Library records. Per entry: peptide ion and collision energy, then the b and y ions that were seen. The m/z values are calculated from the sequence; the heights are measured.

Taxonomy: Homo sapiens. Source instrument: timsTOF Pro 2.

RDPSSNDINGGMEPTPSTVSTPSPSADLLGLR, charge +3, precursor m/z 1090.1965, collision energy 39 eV
#1 456.220/60% <b4>
#2 622.770/78% <b12++>
#3 657.295/27% <b6>
#4 687.291/88% <b13++>
#5 772.322/84% <b7>
#6 786.341/100% <b15++>
#7 844.489/58% <y8>
#8 849.457/81% <y17++>
#9 885.406/39% <b8>
#10 928.908/69% <b18++>
#11 941.541/59% <y9>
#12 948.507/95% <y19++>
#13 978.442/80% <b19++>
#14 999.449/79% <b9>
#15 1013.029/54% <y20++>
#16 1028.573/45% <y10>
#17 1072.482/65% <b21++>
#18 1125.626/77% <y11>
#19 1226.674/30% <y12>
#20 1244.532/54% <b12>
#21 1313.706/29% <y13>
#22 1373.575/53% <b13>
#23 1412.774/86% <y14>
#24 1513.822/25% <y15>

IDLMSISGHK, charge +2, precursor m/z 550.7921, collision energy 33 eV
#1 229.118/30% <b2>
#2 284.172/9% <y2>
#3 341.193/30% <y3>
#4 342.202/33% <b3>
#5 428.225/100% <y4>
#6 541.309/35% <y5>
#7 628.341/78% <y6>
#8 673.359/13% <b6>
#9 759.382/53% <y7>
#10 760.391/39% <b7>
#11 872.466/40% <y8>
#12 987.493/57% <y9>

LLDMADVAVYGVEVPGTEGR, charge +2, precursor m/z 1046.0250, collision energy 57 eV
#1 342.202/100% <b3>
#2 361.183/47% <y3>
#3 462.231/46% <y4>
#4 519.252/76% <y5>
#5 544.280/59% <b5>
#6 616.305/67% <y6>
#7 659.307/71% <b6>
#8 715.373/39% <y7>
#9 758.375/59% <b7>
#10 844.416/86% <y8>
#11 1000.506/47% <y10>
#12 1148.566/49% <b11>
#13 1163.569/38% <y11>
#14 1262.638/98% <y12>
#15 1333.675/31% <y13>
#16 1376.677/35% <b13>
#17 1432.743/43% <y14>
#18 1547.770/6% <y15>

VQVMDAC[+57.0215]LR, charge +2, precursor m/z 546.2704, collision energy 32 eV
#1 448.234/49% <y3>
#2 519.271/25% <y4>
#3 634.298/27% <y5>
#4 644.307/23% <b6>
#5 765.338/100% <y6>
#6 864.407/50% <y7>

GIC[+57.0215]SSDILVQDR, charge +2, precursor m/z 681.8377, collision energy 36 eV
#1 331.143/100% <b3>
#2 418.204/63% <y3>
#3 505.208/56% <b5>
#4 517.273/62% <y4>
#5 630.357/51% <y5>
#6 743.441/39% <y6>
#7 858.468/53% <y7>
#8 945.471/62% <b9>
#9 945.500/34% <y8>
#10 1032.532/55% <y9>
#11 1192.563/44% <y10>

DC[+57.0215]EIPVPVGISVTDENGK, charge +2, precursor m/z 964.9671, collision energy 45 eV
#1 276.065/36% <b2>
#2 318.177/39% <y3>
#3 405.107/100% <b3>
#4 447.220/33% <y4>
#5 518.192/57% <b4>
#6 615.244/27% <b5>
#7 663.294/37% <y6>
#8 714.313/29% <b6>
#9 762.363/41% <y7>
#10 849.395/26% <y8>
#11 910.434/11% <b8>
#12 1019.500/28% <y10>
#13 1215.622/26% <y12>
#14 1314.690/26% <y13>

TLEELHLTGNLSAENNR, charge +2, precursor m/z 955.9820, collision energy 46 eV
#1 473.224/66% <b4>
#2 586.308/58% <b5>
#3 723.367/46% <b6>
#4 803.401/100% <y7>
#5 836.451/80% <b7>
#6 917.444/60% <y8>
#7 937.499/53% <b8>
#8 974.465/78% <y9>
#9 1075.513/77% <y10>
#10 1108.563/36% <b10>
#11 1188.597/45% <y11>
#12 1221.647/43% <b11>
#13 1325.656/18% <y12>

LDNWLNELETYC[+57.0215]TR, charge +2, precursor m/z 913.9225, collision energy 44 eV
#1 343.161/62% <b3>
#2 436.197/62% <y3>
#3 529.241/100% <b4>
#4 599.261/29% <y4>
#5 642.325/58% <b5>
#6 700.308/55% <y5>
#7 756.367/21% <b6>
#8 829.351/60% <y6>
#9 885.410/18% <b7>
#10 942.435/81% <y7>
#11 998.494/21% <b8>
#12 1071.478/21% <y8>
#13 1127.537/17% <b9>
#14 1185.521/51% <y9>
#15 1298.604/25% <y10>
#16 1391.648/9% <b11>

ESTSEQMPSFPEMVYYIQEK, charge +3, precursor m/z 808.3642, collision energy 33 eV
#1 662.263/86% <b6>
#2 723.852/100% <y11++>
#3 793.303/51% <b7>
#4 843.425/47% <y6>
#5 942.493/49% <y7>
#6 1073.534/31% <y8>
#7 1202.576/35% <y9>
#8 1299.629/13% <y10>
#9 1350.552/33% <b12>

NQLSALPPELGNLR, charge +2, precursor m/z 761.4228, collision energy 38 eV
#1 243.109/53% <b2>
#2 356.193/74% <b3>
#3 402.246/4% <y3>
#4 443.225/47% <b4>
#5 514.262/48% <b5>
#6 572.352/43% <y5>
#7 627.346/65% <b6>
#8 701.394/43% <y6>
#9 724.399/25% <b7>
#10 798.447/42% <y7>
#11 895.500/100% <y8>
#12 950.494/23% <b9>
#13 1008.584/48% <y9>
#14 1079.621/29% <y10>
#15 1166.653/23% <y11>
#16 1279.737/29% <y12>

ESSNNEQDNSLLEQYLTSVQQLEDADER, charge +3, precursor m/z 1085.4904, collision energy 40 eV
#1 419.188/24% <y3>
#2 490.226/61% <y4>
#3 552.252/65% <y9++>
#4 605.253/45% <y5>
#5 645.302/88% <y11++>
#6 734.295/27% <y6>
#7 789.301/32% <b7>
#8 847.379/30% <y7>
#9 897.929/100% <y15++>
#10 975.438/38% <y8>
#11 1018.371/30% <b9>
#12 1018.992/88% <y17++>
#13 1075.534/71% <y18++>
#14 1103.496/44% <y9>
#15 1119.050/40% <y19++>
#16 1202.565/33% <y10>
#17 1218.487/45% <b11>
#18 1289.597/57% <y11>
#19 1331.571/57% <b12>
#20 1390.645/30% <y12>

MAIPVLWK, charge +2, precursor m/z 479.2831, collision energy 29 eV
#1 316.169/54% <b3>
#2 333.192/78% <y2>
#3 446.276/33% <y3>
#4 512.290/65% <b5>
#5 545.345/60% <y4>
#6 642.397/100% <y5>
#7 755.481/52% <y6>
#8 826.519/43% <y7>

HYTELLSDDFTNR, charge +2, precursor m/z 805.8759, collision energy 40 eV
#1 289.162/42% <y2>
#2 301.130/83% <b2>
#3 390.210/22% <y3>
#4 402.177/77% <b3>
#5 531.220/86% <b4>
#6 537.278/56% <y4>
#7 644.304/40% <b5>
#8 652.305/72% <y5>
#9 757.388/52% <b6>
#10 767.332/90% <y6>
#11 854.364/58% <y7>
#12 959.447/36% <b8>
#13 967.448/100% <y8>
#14 1074.474/38% <b9>
#15 1080.532/71% <y9>
#16 1209.575/32% <y10>
#17 1310.622/20% <y11>
#18 1473.686/58% <y12>

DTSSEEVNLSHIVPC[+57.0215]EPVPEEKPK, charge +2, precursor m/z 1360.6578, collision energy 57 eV
#1 217.082/100% <b2>
#2 501.303/89% <y4>
#3 649.231/67% <b6>
#4 727.398/31% <y6>
#5 748.300/39% <b7>
#6 975.427/37% <b9>
#7 1309.646/51% <y11>
#8 1411.670/5% <b13>